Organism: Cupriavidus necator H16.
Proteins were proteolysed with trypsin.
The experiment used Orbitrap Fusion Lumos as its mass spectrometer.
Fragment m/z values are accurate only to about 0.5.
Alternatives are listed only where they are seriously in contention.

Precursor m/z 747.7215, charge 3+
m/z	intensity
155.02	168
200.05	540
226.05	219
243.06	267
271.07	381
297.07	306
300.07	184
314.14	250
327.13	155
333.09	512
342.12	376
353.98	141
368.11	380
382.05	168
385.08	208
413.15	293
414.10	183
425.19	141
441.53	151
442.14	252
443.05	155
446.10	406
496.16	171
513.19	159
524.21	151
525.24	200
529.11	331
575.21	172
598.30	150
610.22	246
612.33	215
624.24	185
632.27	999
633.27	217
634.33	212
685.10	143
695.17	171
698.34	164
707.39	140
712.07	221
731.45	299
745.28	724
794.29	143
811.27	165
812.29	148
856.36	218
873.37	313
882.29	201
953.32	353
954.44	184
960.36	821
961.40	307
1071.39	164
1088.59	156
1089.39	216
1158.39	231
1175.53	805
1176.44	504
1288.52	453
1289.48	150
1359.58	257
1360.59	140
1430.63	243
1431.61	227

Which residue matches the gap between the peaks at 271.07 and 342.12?
The residue matching the gap of 71.05 is alanine (A), residue mass 71.04.

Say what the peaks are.
- 200.05: b3
- 243.06: a4
- 271.07: b4
- 314.14: a5
- 333.09: y3
- 342.12: b5
- 413.15: b6
- 441.53: b12++
- 446.10: y4
- 575.21: y5
- 624.24: b9-NH3
- 632.27: y6
- 633.27: y6 isotope
- 685.10: b17++
- 695.17: b10-NH3
- 745.28: y7
- 794.29: b11-NH3
- 811.27: b11
- 856.36: y8-NH3
- 873.37: y8
- 882.29: b12
- 953.32: b13
- 954.44: b13 isotope
- 960.36: y9
- 961.40: y9 isotope
- 1071.39: y10-NH3
- 1088.59: y10
- 1175.53: y11
- 1176.44: y11 isotope
- 1288.52: y12
- 1289.48: y12 isotope
- 1359.58: y13
- 1360.59: y13 isotope
- 1430.63: y14
- 1431.61: y14 isotope

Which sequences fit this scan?
GAAAAAGNGAVAALSQSQLGELGEK, confident